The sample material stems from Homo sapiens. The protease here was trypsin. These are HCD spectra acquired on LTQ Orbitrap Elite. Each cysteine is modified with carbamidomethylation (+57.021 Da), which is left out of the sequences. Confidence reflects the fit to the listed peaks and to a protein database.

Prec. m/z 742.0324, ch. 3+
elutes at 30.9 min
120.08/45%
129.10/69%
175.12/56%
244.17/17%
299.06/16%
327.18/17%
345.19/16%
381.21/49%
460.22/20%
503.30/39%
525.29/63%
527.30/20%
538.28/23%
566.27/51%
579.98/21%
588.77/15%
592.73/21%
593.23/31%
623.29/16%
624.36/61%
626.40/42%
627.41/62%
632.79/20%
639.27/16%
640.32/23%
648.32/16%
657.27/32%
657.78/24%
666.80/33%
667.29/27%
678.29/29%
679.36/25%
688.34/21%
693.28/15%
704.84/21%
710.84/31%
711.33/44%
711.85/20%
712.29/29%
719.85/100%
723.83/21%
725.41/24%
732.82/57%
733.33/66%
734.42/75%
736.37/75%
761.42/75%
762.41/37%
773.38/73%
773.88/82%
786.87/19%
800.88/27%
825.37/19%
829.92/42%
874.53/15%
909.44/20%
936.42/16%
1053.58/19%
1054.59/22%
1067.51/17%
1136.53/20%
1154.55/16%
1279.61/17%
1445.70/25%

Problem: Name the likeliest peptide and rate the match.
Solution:
  (-17.03)-QGIFHIHEACSSIHVNHVR: 99%

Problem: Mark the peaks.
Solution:
120.08: immonium F
175.12: y1
381.21: y6^2+
525.29: y4
538.28: a5
566.27: b5
588.77: b10^2+
624.36: y5
640.32: y11^2+
648.32: y16^3+
666.80: b12-H2O^2+
667.29: b12-NH3^2+
679.36: b6
704.84: y12^2+
723.83: b13-NH3^2+
736.37: p-NH3^3+
761.42: y6
773.38: y13^2+
773.88: y13^2+ isotope
800.88: b14^2+
829.92: y14^2+
1279.61: y11